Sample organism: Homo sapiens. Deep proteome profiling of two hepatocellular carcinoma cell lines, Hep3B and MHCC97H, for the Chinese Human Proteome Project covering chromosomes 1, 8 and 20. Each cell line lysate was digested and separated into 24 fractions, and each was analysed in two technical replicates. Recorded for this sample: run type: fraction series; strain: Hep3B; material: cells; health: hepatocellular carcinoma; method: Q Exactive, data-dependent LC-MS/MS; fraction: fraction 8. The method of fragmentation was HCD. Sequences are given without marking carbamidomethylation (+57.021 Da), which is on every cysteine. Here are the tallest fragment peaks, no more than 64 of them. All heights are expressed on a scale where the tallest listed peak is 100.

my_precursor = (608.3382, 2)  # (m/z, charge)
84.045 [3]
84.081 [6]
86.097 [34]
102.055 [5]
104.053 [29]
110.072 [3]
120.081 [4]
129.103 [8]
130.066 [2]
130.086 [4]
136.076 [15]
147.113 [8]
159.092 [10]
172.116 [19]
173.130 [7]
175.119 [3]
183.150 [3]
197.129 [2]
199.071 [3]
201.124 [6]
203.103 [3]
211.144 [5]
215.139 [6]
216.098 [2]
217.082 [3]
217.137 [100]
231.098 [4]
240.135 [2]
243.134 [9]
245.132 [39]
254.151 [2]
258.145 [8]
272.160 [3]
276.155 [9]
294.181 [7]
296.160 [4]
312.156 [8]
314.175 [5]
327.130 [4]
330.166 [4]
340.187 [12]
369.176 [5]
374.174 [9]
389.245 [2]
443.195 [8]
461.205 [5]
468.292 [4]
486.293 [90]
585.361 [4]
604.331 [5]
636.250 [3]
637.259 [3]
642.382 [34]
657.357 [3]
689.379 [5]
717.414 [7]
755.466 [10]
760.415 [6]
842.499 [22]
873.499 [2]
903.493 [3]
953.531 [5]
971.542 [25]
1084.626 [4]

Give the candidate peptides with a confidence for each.
MLESIGVPLEK
Conf.: almost certain
Also possible: none

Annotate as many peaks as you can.
84.045,immonium E-H2O
84.081,immonium K-NH3
86.097,immonium L/I
102.055,immonium E
104.053,immonium M
129.103,y1-H2O
130.086,y1-NH3
147.113,y1
173.130,int(SI-CO)
183.150,int(PL-CO)
197.129,int(VP)
199.071,int(ES-H2O)
201.124,int(SI)
211.144,int(PL)
215.139,int(LE-CO)
217.082,int(ES)
217.137,a2
243.134,int(LE)
245.132,b2
254.151,int(GVP)
258.145,y2-H2O
276.155,y2
312.156,int(LES-H2O)
330.166,int(LES)
340.187,int(PLE)
374.174,b3
443.195,b4-H2O
461.205,b4
486.293,y4
585.361,y5
642.382,y6
755.466,y7
842.499,y8
953.531,y9-H2O
971.542,y9
1084.626,y10

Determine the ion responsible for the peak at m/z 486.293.
The peak at m/z 486.293 is assigned to y4, which represents the last 4 residues (PLEK), charge 1+.

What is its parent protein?
Tyrosine--tRNA ligase, cytoplasmic (YARS1, P54577), residues 104 to 114.

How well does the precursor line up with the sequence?
Computed m/z 608.3363, giving +3.1 ppm error.

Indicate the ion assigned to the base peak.
Ion: a2. m/z: 217.137. Corresponds to the first 2 residues (ML), charge 1+, minus CO.